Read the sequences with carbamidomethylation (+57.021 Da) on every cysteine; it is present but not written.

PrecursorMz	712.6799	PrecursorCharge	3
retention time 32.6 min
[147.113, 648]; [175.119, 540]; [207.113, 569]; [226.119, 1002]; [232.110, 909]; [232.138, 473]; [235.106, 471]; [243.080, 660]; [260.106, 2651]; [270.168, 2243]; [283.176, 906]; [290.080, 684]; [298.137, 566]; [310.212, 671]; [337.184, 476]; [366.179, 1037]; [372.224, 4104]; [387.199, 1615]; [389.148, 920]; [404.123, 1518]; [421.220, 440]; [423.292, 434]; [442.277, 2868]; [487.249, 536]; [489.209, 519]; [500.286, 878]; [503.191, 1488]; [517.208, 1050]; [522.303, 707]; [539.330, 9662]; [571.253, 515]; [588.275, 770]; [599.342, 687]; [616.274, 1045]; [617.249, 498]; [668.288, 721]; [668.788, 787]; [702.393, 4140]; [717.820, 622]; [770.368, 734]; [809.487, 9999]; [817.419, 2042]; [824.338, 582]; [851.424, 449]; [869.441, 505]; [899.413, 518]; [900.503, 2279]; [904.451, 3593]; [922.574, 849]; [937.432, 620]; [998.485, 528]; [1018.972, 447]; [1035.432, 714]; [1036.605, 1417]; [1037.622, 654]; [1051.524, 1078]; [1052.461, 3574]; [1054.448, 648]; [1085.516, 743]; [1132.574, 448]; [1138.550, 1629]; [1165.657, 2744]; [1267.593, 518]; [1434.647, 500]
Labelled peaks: 175.119 y1, 232.138 y2, 270.168 y5^2+, 283.176 internal PGK, 389.148 internal CVE, 442.277 y4, 522.303 y5-NH3, 539.330 y5, 702.393 y6, 717.820 b13^2+, 770.368 b7, 817.419 y7, 851.424 b8-H2O, 869.441 b8, 904.451 y8, 998.485 b9, 1018.972 y18^2+, 1051.524 y9, 1085.516 b10, 1138.550 y10, 1267.593 y11, 1434.647 b13
ID: VPGKPMCVESFSDYPPLGR [secure]
Modified residues: only the fixed ones
Formula: C95H146N24O28S2
Theoretical neutral mass: 2135.0180 Da
Error: -0.1 ppm
Matched intensity: 40%
Residues the ladder does not order: P2-C7, P16-L17

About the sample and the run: The sample originates from Homo sapiens. Recorded for this sample: run type: fraction series; strain: Hep3B; material: cells; health: hepatocellular carcinoma; method: Q Exactive, data-dependent LC-MS/MS; fraction: fraction 9. Fragmented by HCD.